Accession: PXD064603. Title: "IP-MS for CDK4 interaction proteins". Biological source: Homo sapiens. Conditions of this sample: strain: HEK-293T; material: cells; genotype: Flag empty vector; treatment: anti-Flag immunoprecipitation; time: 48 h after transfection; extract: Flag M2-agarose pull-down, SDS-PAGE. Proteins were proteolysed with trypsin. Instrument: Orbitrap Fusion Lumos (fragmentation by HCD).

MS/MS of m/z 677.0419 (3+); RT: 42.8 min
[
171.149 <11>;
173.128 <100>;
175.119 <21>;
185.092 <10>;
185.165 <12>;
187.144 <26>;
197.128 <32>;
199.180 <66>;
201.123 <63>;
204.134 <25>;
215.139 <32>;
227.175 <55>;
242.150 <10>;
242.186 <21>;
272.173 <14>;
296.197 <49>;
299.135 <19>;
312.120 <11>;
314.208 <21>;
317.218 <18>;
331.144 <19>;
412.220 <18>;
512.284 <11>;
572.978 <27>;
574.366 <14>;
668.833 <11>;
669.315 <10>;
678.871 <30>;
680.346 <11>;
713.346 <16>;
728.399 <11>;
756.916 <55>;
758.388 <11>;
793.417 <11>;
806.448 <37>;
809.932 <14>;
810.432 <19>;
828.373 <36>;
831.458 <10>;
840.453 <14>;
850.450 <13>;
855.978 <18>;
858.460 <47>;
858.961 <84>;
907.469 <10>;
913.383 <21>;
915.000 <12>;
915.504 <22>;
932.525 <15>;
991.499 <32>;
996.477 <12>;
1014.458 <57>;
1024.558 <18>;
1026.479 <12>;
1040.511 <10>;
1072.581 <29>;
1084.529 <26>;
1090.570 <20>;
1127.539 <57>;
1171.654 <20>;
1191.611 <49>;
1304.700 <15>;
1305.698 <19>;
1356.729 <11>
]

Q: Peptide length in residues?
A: 18 residues long.

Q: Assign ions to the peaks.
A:
175.12 → y1
574.37 → y5
991.50 → y8
1090.57 → y9
1191.61 → y10
1304.70 → y11
809.93 → y14^2
858.46 → y15^2
915.00 → y16^2
201.12 → b2
314.21 → b3
296.20 → b3-H2O
173.13 → a2
299.14 → int PSN
412.22 → int LPSN
810.43 → y14^2 13C
858.96 → y15^2 13C
915.50 → y16^2 13C
1305.70 → y11 13C

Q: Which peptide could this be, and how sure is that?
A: SILPSNLLTVC[+57.0215]QEGTLKR [confident]

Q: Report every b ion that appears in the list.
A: b2 and b3.

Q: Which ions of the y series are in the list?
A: y1, y5, y8, y9, y10, y11, y14, y15 and y16.

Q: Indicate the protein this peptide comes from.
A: Phosphatidylinositol 4-kinase alpha (PI4KA, P42356), residues 236 to 253.

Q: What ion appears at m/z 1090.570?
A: That's y9 at m/z 1090.570, in other words the last 9 residues (VCQEGTLKR), charge 1+.